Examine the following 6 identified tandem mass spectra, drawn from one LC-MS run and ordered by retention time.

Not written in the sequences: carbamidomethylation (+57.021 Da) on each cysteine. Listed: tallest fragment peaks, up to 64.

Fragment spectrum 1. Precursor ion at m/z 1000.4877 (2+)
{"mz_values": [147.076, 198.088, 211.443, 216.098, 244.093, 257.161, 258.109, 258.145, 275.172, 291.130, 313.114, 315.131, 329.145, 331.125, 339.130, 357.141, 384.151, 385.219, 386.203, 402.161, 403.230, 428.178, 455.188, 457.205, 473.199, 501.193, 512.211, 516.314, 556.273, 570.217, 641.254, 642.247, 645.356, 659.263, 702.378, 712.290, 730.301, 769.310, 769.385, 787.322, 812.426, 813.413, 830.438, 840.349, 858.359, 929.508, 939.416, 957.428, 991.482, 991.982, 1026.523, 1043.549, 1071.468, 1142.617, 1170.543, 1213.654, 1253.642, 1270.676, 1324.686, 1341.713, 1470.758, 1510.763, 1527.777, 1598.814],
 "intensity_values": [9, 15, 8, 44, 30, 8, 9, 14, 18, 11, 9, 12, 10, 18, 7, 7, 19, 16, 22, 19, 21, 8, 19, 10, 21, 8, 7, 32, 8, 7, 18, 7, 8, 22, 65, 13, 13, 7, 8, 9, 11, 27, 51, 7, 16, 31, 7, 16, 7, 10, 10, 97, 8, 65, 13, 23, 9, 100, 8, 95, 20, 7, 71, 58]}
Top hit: ASN(deam)QAGEAGAVNVQGEIQQK - high, 95%
Mass error: +0.1 ppm
Explained intensity: 92%
Taxon: Cupriavidus necator
Peaks accounted for:
1270.676 → y12
1043.549 → y9
1341.713 → y13
1527.777 → y15
702.378 → y6
1142.617 → y10
1598.814 → y16
830.438 → y7
216.098 → N(deam)Q-28 internal
516.314 → y4
929.508 → y8
244.093 → N(deam)Q internal
813.413 → y7-17
1213.654 → y11
386.203 → y3-17
659.263 → b7
473.199 → b5
403.230 → y3
1470.758 → y14
402.161 → b4
384.151 → b4-18
455.188 → b5-18
331.125 → SN(deam)Q internal
275.172 → y2
641.254 → b7-18
957.428 → b11
385.219 → y3-18
858.359 → b10
258.145 → y2-17
712.290 → b8-18
1170.543 → b13
730.301 → b8
315.131 → N(deam)QA internal
812.426 → y7-18
991.982 → precursor-17^2
1026.523 → y9-17
329.145 → AGEA internal
313.114 → SN(deam)Q-18 internal
787.322 → b9
258.109 → AGE internal
1253.642 → y12-17
1324.686 → y13-17
257.161 → y2-18
645.356 → y5
1071.468 → b12
769.310 → b9-18
512.211 → b6-18
991.482 → precursor-18^2
939.416 → b11-18
840.349 → b10-18
1510.763 → y15-17

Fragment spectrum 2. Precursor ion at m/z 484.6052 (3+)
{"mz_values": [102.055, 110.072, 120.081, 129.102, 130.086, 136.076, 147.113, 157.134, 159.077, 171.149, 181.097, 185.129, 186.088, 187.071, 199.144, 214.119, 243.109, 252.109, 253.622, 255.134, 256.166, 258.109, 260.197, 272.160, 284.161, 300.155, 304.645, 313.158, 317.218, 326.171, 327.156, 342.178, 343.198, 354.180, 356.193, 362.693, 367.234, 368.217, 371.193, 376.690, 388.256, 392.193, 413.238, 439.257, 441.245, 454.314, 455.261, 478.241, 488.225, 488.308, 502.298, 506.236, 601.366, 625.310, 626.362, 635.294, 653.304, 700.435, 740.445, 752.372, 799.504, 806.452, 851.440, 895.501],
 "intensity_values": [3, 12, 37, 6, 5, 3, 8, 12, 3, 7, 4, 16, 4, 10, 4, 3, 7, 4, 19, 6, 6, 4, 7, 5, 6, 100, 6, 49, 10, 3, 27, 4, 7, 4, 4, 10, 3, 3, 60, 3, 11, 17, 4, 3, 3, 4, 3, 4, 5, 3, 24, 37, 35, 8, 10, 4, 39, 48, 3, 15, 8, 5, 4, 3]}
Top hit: (+26)-IDHNFVVVNAGLK - high, 90%
Mass error: +0.4 ppm
Explained intensity: 55%
Taxon: Cupriavidus necator
Peaks accounted for:
700.435 → y7
653.304 → b5
506.236 → b4
120.081 → imm. F
601.366 → y6
327.156 → b5^2
502.298 → y5
253.622 → b4^2
392.193 → b3
752.372 → b6
110.072 → imm. H
388.256 → y4
317.218 → y3
625.310 → a5
799.504 → y8
147.113 → y1
243.109 → NAG internal
171.149 → VV-28 internal
260.197 → y2
129.102 → y1-18
255.134 → b2
488.225 → b4-18
130.086 → y1-17
252.109 → HN internal
356.193 → NAGL internal
186.088 → NA internal
342.178 → VNAG internal
635.294 → b5-18
478.241 → a4
851.440 → b7
199.144 → VV internal
376.690 → b6^2
214.119 → VN internal

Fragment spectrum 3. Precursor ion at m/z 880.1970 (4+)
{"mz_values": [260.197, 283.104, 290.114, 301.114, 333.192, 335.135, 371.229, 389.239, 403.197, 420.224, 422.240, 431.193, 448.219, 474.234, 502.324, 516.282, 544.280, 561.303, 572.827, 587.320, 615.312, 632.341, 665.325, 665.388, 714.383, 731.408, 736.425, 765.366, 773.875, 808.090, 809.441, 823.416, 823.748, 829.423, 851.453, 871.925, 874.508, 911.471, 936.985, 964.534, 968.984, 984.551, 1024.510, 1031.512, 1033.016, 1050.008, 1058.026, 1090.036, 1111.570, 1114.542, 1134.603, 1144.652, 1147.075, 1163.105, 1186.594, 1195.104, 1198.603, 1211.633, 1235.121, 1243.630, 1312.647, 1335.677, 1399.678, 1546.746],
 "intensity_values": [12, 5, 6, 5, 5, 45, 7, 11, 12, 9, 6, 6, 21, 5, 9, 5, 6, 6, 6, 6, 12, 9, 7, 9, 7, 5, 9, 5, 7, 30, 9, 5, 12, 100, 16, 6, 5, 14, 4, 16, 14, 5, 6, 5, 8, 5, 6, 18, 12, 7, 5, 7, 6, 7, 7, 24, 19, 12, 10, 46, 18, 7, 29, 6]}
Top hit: GNYILAVEGNPPLNQDGM(ox)SCIIGGRPFIEQLK picked at isotope +1 - high, 90%
Explained intensity: 61%
Taxon: Cupriavidus necator
Peaks accounted for:
829.423 → y22^3
1243.630 → y22^2
335.135 → b3
1195.104 → y21^2
448.219 → b4
1090.036 → y19^2
968.984 → y17^2
911.471 → y16^2
260.197 → y2
1211.633 → y22-64^2
615.312 → b6-17
1235.121 → y22-17^2
420.224 → a4
632.341 → b6
809.441 → y14^2
1033.016 → y18^2
1186.594 → y21-17^2
1144.652 → y10
714.383 → b7-17
665.325 → PPLNQD internal
371.229 → y3-17
1163.105 → y21-64^2
572.827 → y10^2
431.193 → b4-17
561.303 → b5
422.240 → NPPL internal
1024.510 → y18-17^2
544.280 → b5-17
301.114 → EGN internal
1031.512 → b10
283.104 → EGN-18 internal
731.408 → b7
874.508 → y7
936.985 → y17-64^2

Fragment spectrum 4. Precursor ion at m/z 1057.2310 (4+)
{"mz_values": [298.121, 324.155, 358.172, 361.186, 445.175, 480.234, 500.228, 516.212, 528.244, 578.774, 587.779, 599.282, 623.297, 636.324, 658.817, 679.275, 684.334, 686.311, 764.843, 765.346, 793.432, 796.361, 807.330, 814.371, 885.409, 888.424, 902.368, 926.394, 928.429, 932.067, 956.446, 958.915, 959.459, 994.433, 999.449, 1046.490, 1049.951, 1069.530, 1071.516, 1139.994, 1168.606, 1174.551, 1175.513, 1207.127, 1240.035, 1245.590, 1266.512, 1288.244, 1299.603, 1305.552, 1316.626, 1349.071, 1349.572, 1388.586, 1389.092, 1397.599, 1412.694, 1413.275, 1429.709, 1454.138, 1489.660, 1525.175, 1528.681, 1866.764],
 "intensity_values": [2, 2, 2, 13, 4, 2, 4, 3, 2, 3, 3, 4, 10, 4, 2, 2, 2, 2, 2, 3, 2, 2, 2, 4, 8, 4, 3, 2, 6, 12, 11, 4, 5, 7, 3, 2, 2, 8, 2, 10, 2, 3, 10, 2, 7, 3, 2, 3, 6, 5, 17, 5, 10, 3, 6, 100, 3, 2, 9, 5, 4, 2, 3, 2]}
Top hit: VFNPPEGFASQAAIPSMEAYQALCDEAERDYEGFWAR picked at isotope +3 - very high, 99%
Explained intensity: 79%
Taxon: Cupriavidus necator
Peaks accounted for:
1397.599 → y23^2
1316.626 → b13
361.186 → b3
932.067 → y23^3
1139.994 → y18^2
1349.572 → y22^2+i
1175.513 → y19^2
1429.709 → b14
1240.035 → y20^2
994.433 → y16^2
1389.092 → y23-17^2
928.429 → y7
1299.603 → b13-17
1349.071 → y22^2
1454.138 → y24^2
959.459 → b9
1305.552 → y21^2
445.175 → PSME internal
888.424 → b8
1489.660 → y25^2
636.324 → y5
958.915 → y15^2
599.282 → PPEGFA internal
1245.590 → b12
1174.551 → b11
516.212 → PSMEA internal
1288.244 → y34^3
1528.681 → y12
1412.694 → b14-17
1388.586 → y23-18^2
765.346 → y12^2+i
902.368 → y14^2
324.155 → PPE internal
764.843 → y12^2
528.244 → PPEGF internal
679.275 → PSMEAY internal
1525.175 → y26^2
1046.490 → b10
684.334 → b6
1049.951 → y17-17^2
358.172 → ASQA internal

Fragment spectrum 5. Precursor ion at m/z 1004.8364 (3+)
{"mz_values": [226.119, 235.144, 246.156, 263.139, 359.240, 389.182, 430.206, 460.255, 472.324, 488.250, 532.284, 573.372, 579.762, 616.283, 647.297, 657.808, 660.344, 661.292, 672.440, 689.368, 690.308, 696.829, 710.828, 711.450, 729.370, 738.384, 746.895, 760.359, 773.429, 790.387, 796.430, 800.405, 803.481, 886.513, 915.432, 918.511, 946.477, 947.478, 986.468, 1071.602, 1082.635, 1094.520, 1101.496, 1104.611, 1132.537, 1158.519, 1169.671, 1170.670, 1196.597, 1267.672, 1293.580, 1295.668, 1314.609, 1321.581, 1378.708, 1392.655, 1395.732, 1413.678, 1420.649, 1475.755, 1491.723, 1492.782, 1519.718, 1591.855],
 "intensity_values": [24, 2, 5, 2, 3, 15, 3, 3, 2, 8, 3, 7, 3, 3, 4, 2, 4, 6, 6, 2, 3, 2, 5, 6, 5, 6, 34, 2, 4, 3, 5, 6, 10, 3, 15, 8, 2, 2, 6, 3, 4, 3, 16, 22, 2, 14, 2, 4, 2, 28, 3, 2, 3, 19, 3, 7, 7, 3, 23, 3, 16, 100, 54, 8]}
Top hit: GRSEWLADAN(deam)GYVVPQYVSDMVTLIAR picked at isotope +1 - high, 90%
Explained intensity: 89%
Taxon: Cupriavidus necator
Peaks accounted for:
1492.782 → y13
1519.718 → b14
746.895 → y13^2
1267.672 → y11
226.119 → PQ internal
1420.649 → b13
1104.611 → y10
1321.581 → b12
1101.496 → b10
1491.723 → a14
389.182 → PQY internal
915.432 → b8
1158.519 → b11
803.481 → y7
488.250 → VPQY internal
1591.855 → y14
918.511 → y8
573.372 → y5
1395.732 → y12
1392.655 → a13
986.468 → b9
800.405 → b7
672.440 → y6
661.292 → b12^2
738.384 → y13-17^2
729.370 → b6
246.156 → y2
796.430 → y14^2
710.828 → b13^2
359.240 → y3
430.206 → b4
690.308 → PQYVSD internal
1475.755 → y13-17
579.762 → b11^2
1378.708 → y12-17
1293.580 → a12
616.283 → b5
235.144 → YV-28 internal
472.324 → y4
760.359 → b14^2
689.368 → y12-18^2
263.139 → YV internal

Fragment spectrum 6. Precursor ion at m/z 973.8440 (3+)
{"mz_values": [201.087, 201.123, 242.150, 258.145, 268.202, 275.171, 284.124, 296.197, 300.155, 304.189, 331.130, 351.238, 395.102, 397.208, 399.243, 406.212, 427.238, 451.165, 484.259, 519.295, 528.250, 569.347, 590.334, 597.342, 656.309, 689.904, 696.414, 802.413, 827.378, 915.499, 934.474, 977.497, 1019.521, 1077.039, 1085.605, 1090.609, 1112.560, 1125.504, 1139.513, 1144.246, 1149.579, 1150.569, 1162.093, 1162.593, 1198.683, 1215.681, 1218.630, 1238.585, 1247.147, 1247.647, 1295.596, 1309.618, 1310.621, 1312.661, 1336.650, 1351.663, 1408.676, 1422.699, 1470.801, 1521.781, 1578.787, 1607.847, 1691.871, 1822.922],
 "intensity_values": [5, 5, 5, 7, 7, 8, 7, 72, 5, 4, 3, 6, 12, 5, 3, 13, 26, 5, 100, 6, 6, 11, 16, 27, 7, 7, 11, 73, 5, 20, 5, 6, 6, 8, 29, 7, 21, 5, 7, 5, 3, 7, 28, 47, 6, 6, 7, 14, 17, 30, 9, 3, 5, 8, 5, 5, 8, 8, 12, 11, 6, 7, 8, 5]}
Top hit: (+26)-VGLMGIVADAVMEHGGSAIGIIPDALMQK - high, 90%
Mass error: +1.2 ppm
Explained intensity: 78%
Taxon: Cupriavidus necator
Peaks accounted for:
484.259 → b5
802.413 → y7
296.197 → b3
1162.593 → y23^2+i
1247.647 → y25^2+i
1085.605 → y10
1162.093 → y23^2
597.342 → b6
427.238 → b4
1112.560 → y22^2
915.499 → y8
1247.147 → y25^2
590.334 → y5
406.212 → y3
1470.801 → y15
569.347 → a6
696.414 → b7
1312.661 → b13
275.171 → y2
1077.039 → y21^2
1218.630 → y24^2
284.124 → PDA internal
258.145 → y2-17
656.309 → PDALMQ internal
1607.847 → y16
268.202 → a3
519.295 → y4
1019.521 → y20^2
1198.683 → y11
528.250 → PDALM internal
397.208 → IPDA internal
300.155 → DAL internal
934.474 → y18^2
242.150 → AIG internal
399.243 → a4

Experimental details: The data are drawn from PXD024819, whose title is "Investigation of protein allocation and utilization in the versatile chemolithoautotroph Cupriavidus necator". The origin of the sample is Cupriavidus necator H16. Sample conditions: strain: H16 (DSM 428); genome: GCA_000009285.2; material: whole cells; setting: chemostat steady state; medium: minimal medium, ammonium limitation (fructose carbon source); dilution rate: 0.25 per hour. The peptides come from proteins digested with trypsin. Instrument: Q Exactive HF; fragmentation: HCD.